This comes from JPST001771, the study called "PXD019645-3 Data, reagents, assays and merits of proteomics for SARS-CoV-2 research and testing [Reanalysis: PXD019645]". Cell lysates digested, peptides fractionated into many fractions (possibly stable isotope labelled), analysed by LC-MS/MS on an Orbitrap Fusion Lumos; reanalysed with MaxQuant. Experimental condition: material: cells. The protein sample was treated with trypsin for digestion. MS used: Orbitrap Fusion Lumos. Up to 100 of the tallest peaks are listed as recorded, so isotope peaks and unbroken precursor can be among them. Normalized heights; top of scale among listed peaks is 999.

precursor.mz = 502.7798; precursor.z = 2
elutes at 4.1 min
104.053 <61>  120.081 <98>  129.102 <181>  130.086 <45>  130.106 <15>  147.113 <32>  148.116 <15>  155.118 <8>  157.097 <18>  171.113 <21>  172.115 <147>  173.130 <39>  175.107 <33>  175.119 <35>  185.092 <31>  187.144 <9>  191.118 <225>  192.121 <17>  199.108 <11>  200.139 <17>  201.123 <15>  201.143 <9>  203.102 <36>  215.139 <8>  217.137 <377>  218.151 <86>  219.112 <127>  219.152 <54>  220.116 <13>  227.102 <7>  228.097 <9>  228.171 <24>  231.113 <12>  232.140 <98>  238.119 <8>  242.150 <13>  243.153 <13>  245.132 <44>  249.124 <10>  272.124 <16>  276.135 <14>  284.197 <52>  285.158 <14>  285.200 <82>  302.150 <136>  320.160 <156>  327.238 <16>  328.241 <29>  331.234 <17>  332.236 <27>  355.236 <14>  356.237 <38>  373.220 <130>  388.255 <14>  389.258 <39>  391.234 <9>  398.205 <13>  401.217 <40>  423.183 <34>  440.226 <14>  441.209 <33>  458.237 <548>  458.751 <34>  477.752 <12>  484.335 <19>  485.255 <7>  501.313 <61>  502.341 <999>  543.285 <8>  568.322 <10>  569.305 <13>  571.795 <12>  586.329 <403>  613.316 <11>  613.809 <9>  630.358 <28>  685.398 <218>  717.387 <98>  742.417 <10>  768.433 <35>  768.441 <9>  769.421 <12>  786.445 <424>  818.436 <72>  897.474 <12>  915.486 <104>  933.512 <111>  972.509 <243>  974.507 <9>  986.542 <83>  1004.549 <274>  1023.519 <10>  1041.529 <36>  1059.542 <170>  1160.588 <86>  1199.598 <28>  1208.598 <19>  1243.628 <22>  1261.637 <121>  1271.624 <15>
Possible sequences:
* AFTVKPEGR [99%]
Cleavages seen: 7 of 8
Neutral mass: 1003.545 Da
Residues whose order the peaks leave open: P6-E7
Ion assignments: 120.081 is immonium F | 173.130 is internal TV-CO | 175.119 is y1 | 191.118 is a2 | 192.121 is a2 M+1 | 199.108 is internal PE-CO | 201.123 is internal TV | 219.112 is b2 | 220.116 is b2 M+1 | 227.102 is internal PE | 228.171 is internal VK | 231.113 is internal FT-H2O | 232.140 is y2 | 249.124 is internal FT | 285.158 is y5-NH3++ | 302.150 is b3-H2O | 320.160 is b3 | 401.217 is b4-H2O | 440.226 is y4-H2O | 441.209 is y4-NH3 | 458.237 is y4 | 458.751 is y8-NH3++ | 568.322 is y5-H2O | 569.305 is y5-NH3 | 586.329 is y5 | 685.398 is y6 | 768.433 is y7-H2O | 769.421 is y7-NH3 | 786.445 is y7 | 933.512 is y8 | 1004.549 is precursor
Likely interfering peptide: MITTSGPTSEKPTR (3+), giving 245.132 is b2 | 373.220 is y3 | 501.313 is y4 | 630.358 is y5 | 717.387 is y6 | 818.436 is y7 | 915.486 is y8 | 972.509 is y9 | 1059.542 is y10 | 1160.588 is y11 | 1261.637 is y12